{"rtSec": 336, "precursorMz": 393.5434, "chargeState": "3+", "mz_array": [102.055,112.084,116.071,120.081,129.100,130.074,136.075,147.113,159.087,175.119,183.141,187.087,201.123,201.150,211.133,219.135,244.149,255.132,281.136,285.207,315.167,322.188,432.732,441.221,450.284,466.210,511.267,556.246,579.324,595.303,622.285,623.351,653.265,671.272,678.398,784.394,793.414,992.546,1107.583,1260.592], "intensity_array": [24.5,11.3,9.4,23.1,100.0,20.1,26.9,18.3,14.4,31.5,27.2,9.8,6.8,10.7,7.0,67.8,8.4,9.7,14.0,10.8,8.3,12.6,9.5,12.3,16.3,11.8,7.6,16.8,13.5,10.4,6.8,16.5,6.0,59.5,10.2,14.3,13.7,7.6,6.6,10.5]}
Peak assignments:
y1	175.12
imm E	102.06
imm F	120.08
y3	450.28
y6	793.41
y4	579.32
y2	322.19
y5	678.40
y7^2	432.73
b3	315.17
y8	992.55
y9	1107.58
Match: ADKADVEKFR
Match probability: 99%
Calculated monoisotopic mass: 1177.6091 Da | Mass error: -0.6 ppm | Share of listed intensity explained: 25% | Cleavages seen: 9 of 9 | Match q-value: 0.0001 | Neutral mass: 1177.608 Da | Residues the ladder does not order: none

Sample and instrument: The peptides result from digestion with trypsin.